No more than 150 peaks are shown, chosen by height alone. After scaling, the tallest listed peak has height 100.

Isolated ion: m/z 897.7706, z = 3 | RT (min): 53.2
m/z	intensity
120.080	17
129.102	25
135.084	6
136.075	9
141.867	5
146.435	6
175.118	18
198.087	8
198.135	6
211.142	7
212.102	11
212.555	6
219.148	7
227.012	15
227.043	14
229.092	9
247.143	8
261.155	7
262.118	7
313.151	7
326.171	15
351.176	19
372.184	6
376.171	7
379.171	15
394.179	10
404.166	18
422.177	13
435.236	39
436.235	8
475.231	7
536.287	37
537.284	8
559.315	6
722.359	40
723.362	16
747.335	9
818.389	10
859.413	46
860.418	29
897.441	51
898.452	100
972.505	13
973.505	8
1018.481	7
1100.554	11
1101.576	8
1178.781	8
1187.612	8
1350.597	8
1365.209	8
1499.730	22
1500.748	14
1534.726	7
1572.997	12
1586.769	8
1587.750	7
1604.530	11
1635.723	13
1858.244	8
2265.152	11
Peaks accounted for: y1 +R = 175.118, y3 +PY = 435.236, y4 +T = 536.287, y5 +W = 722.359, y6 +H = 859.413, y7 +I = 972.505, y8 +Q = 1100.554, y9 +S = 1187.612, y12 +PNT = 1499.730, y13 +S = 1586.769, b2 +[+43.0058]-GP = 198.087, b4 +SH = 422.177, b7 +PLD = 747.335, b10 +LGT = 1018.481, b4-H2O = 404.166, a4 = 394.179, int(PL) = 211.142, int(PN) = 212.102, int(PNT) = 313.151, int(PLD) = 326.171, imm(Y) = 136.075, y3+i = 436.235, y5+i = 723.362, y6+i = 860.418, y7+i = 973.505
Candidate: [+43.0058]-GPSHPLDLGTSSPNTSQIHWTPYR
Match probability: 85%
Alternatives: another sequence or form - 15%
Formula: C118H175N35O38; Monoisotopic mass: 2690.2837 Da; Precursor mass error: +2.3 ppm; Backbone bonds with an ion: 14 of 23; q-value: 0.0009; Measured neutral mass: 2690.290 Da; Order taken from the database: G1-P2, S3-H4, P5-D7, L8-T10, P13-T15, P22-Y23

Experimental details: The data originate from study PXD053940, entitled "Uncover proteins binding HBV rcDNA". Taxon: Homo sapiens. Sample details: strain: HepG2-NTCP-K7; material: cell extract; time: 5 min; extract: streptavidin bead pull-down, urea elution. Cleavage enzyme: trypsin. Which instrument and fragmentation? Orbitrap Exploris 480 and HCD.